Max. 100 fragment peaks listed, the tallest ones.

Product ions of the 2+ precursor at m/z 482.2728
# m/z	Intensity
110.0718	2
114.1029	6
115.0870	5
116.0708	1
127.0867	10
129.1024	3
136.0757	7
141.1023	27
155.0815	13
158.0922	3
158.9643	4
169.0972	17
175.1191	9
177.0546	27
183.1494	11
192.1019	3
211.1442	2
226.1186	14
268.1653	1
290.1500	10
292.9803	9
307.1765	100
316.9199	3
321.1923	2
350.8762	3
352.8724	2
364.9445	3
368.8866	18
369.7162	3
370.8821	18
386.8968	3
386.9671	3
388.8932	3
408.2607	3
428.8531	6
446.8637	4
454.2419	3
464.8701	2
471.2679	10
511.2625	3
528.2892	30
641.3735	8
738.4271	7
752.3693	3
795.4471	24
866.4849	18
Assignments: 175.1191 (y1 +R), 471.2679 (y5), 528.2892 (y6 +G), 641.3735 (y7 +I), 321.1923 (y7^2), 738.4271 (y8 +P), 369.7162 (y8^2), 795.4471 (y9 +G), 866.4849 (y10 +A), 169.0972 (b2 +PA), 226.1186 (b3 +G), 158.0922 (y1-NH3), 454.2419 (y5-NH3), 511.2625 (y6-NH3), 141.1023 (a2), 268.1653 (internal GPI)
Peptide matches:
#1 PAGPIGPAGAR [high]
Modifications: none
Formula: C42H70N14O12
Bond coverage: 7 of 10
Protein match: Collagen alpha-1(I) chain (Col1a1, P02454)
Species: Rattus norvegicus
Observed mass: 962.531 Da

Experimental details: Source species: Rattus norvegicus. Protein digestion was performed with trypsin.